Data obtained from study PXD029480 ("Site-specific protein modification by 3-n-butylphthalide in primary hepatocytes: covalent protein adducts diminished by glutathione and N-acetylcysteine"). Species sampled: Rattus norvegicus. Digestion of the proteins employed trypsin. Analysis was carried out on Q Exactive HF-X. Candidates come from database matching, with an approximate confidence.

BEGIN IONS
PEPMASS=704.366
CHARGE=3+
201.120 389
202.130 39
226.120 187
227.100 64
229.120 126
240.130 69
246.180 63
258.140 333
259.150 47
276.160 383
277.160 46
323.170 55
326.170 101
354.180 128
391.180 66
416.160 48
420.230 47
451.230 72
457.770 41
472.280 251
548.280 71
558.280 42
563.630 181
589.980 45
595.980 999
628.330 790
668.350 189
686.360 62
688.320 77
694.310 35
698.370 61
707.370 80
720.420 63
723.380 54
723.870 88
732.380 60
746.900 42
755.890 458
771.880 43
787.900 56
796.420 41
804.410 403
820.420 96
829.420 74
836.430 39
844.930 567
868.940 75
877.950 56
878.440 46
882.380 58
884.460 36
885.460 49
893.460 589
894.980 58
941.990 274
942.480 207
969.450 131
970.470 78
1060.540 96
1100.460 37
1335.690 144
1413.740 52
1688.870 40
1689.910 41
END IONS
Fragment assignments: 201.120 (a(2)), 226.120 (int PQ), 229.120 (b(2)), 258.140 (y(2)-H2O), 276.160 (y(2)), 323.170 (int PPQ), 326.170 (b(3)), 354.180 (int PQQ), 391.180 (y(3)), 451.230 (int PPQQ), 548.280 (int PPPQQ), 595.980 (y(16)³⁺), 628.330 (y(17)³⁺), 668.350 (y(12)²⁺), 688.320 (y(6)), 698.370 (prec-H2O³⁺), 720.420 (int PQQPLR), 723.380 (y(13)-H2O²⁺), 723.870 (y(13)-NH3²⁺), 732.380 (y(13)²⁺), 787.900 (y(14)-NH3²⁺), 796.420 (b(15)²⁺), 836.430 (y(15)-NH3²⁺), 844.930 (y(15)²⁺), 884.460 (y(16)-H2O²⁺), 893.460 (y(16)²⁺), 941.990 (y(17)²⁺), 969.450 (y(9)), 1335.690 (y(12)), 1688.870 (y(15))
Sequence: EVPPPQQPLRPPSPAEDEK 99%
Modified residues: none | Monoisotopic mass: 2110.0695 Da | Bonds covered: 10 of 18 | Protein: Glucosidase 2 subunit beta (Prkcsh, F7EM53) | Residues: 334-352 | Neutral mass: 2110.076 Da